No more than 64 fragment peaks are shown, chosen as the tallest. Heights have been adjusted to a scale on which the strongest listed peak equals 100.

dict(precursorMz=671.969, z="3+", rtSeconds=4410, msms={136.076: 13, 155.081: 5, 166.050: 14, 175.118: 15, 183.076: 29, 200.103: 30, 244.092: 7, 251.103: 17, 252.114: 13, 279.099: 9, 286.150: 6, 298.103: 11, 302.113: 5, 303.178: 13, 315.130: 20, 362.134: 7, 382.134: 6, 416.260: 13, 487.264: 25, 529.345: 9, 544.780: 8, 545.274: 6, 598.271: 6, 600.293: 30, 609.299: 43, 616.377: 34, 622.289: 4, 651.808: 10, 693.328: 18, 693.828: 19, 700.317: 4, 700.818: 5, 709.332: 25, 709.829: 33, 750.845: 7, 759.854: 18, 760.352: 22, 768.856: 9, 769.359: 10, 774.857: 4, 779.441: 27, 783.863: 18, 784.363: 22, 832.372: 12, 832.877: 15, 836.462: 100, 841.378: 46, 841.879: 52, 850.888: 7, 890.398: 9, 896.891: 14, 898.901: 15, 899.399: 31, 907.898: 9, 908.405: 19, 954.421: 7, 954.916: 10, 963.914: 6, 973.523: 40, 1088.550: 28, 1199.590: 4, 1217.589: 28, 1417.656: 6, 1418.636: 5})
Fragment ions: {"136.076": "imm(Y)", "175.118": "y1", "183.076": "b2-NH3", "200.103": "b2", "244.092": "internal-QD", "251.103": "internal-YS", "279.099": "internal-DY", "286.150": "y2-NH3", "298.103": "b3-NH3", "303.178": "y2", "315.130": "b3", "382.134": "internal-EDH", "416.260": "y3", "487.264": "y8++", "529.345": "y4", "544.780": "y9++", "600.293": "y10-H2O++", "609.299": "y10++", "616.377": "y5", "709.332": "y11-H2O++", "709.829": "y11-H2O++ M+1", "759.854": "y12-H2O++", "760.352": "y12-H2O++ M+1", "768.856": "y12++", "769.359": "y12++ M+1", "779.441": "y6", "836.462": "y7", "841.378": "y13-H2O++", "841.879": "y13-NH3++", "898.901": "y14-H2O++", "899.399": "y14-H2O++ M+1", "907.898": "y14++", "973.523": "y8", "1088.550": "y9", "1199.590": "y10-H2O", "1217.589": "y10", "1417.656": "y11-H2O", "1418.636": "y11-NH3"}
Leading candidate: AQDYTW[Dioxidation]EDHGYSLIQR - 90%
Modified residues: dioxidation on W6; Matched intensity: 76%; Organism: Homo sapiens; Order taken from the database: A1-Q2, T5-W6

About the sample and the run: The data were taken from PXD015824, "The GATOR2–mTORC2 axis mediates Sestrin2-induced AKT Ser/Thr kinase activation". This one is from Homo sapiens. Experimental condition: strain: HepG2; material: cell lysate; extract: anti-Flag pull-down; time: 24 h after adenovirus. The proteins were cleaved with trypsin. MS/MS on Orbitrap Fusion, fragmentation by HCD.